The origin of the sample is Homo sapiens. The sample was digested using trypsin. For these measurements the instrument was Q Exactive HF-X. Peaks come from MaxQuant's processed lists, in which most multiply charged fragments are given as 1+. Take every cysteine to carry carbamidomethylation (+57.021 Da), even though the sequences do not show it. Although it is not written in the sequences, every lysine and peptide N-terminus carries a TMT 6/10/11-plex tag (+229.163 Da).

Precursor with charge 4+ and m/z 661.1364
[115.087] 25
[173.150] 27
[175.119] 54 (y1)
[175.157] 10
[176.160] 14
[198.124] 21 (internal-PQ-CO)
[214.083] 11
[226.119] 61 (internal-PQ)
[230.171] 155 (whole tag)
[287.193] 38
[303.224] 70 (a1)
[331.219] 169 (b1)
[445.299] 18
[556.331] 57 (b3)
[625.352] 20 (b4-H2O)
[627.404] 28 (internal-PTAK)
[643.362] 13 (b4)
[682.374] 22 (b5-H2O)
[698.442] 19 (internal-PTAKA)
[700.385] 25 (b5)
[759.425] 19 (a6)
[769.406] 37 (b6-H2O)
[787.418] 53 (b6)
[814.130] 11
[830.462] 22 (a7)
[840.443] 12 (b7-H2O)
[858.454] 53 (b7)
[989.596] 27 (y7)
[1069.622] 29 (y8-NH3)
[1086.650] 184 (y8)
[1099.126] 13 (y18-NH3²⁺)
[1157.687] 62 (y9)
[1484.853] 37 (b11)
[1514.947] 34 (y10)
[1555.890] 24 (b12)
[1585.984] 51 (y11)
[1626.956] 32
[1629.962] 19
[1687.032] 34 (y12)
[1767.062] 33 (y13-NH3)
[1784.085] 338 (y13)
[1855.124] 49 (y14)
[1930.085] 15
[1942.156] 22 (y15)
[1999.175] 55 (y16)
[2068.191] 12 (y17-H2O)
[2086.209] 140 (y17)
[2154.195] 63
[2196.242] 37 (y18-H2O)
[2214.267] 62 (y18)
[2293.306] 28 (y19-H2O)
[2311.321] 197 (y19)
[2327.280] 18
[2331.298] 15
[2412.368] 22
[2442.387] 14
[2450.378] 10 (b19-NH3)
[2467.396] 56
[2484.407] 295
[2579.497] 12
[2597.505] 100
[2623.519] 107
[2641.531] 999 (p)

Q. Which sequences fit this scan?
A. TPQSGSAPTAKAPPKATSTR, confident

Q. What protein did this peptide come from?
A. Coiled-coil and C2 domain-containing protein 1A (CC2D1A, Q6P1N0), residues 470 to 489.